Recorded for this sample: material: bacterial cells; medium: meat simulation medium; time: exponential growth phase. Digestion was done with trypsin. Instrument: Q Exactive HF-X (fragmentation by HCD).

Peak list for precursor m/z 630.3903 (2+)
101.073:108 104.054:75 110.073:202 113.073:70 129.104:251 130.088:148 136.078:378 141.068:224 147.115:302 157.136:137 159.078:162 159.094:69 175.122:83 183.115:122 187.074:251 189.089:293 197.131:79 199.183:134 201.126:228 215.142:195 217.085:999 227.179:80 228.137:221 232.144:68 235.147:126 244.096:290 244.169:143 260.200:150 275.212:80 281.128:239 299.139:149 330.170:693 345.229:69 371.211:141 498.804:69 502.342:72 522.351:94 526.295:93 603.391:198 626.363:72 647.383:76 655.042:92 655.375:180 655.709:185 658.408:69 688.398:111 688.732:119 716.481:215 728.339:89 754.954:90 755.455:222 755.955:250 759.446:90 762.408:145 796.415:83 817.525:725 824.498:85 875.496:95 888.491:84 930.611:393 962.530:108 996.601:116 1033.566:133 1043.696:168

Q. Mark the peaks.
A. y1 +K 147.115; y2 +K 275.212; y4 +NL 502.342; y5 +T 603.391; y6 +I 716.481; y7 +T 817.525; y8 +L 930.611; y9 +L 1043.696; y9^2+ 522.351; b2 +SE 217.085; b3 +L 330.170; y1-18 129.104; y1-17 130.088; b5-18 526.295; a2 189.089

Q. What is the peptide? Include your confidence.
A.
* SELLTITNLKK, 99%
Probable co-eluting peptide: INASIDGIVSSGK (2+), giving b2 228.137; y7 647.383; y8 762.408; y9 875.496; y10 962.530; y11 1033.566